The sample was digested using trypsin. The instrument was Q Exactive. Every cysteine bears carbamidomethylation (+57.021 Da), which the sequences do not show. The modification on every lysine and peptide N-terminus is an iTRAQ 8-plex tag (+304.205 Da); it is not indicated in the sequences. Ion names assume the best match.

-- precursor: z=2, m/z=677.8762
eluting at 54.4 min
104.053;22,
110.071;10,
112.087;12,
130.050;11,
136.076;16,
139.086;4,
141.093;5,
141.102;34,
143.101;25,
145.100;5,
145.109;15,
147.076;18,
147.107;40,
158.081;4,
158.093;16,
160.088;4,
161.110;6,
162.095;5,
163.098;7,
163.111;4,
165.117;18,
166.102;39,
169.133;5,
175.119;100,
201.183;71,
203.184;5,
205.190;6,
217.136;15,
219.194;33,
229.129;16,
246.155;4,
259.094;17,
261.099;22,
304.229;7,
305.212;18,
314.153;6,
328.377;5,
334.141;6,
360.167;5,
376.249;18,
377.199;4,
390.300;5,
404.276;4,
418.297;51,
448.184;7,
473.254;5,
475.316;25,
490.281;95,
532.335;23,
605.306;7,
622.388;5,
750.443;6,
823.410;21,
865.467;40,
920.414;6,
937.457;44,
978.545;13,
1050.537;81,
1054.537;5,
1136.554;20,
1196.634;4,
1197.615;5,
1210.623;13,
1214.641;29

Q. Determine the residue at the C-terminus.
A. That is arginine (R).

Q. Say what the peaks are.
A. y1 (175.119), y4 (490.281), b1 (418.297), y8 (937.457), b5 (865.467), b2 (532.335), imm(M) (104.053), y7 (823.410), whole tag (305.212), y2-NH3 (229.129), y1-NH3 (158.093), b6 (978.545), imm(R-NH3) (112.087), y5 (605.306), internal NFAD (448.184), y8-NH3 (920.414), internal FAD (334.141), b4 (750.443), y4-NH3 (473.254), y3-NH3 (360.167), a1 (390.300), y3 (377.199), y2 (246.155)

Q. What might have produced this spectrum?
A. LNFADLMAR
ID confidence: 99%

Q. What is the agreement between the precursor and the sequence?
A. The calculated value is m/z 677.8764, and the resulting error is -0.2 ppm.

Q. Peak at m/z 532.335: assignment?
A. m/z 532.335 is labelled b2, which refers to the first 2 residues (LN), charge 1+.

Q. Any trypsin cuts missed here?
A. Count: 0.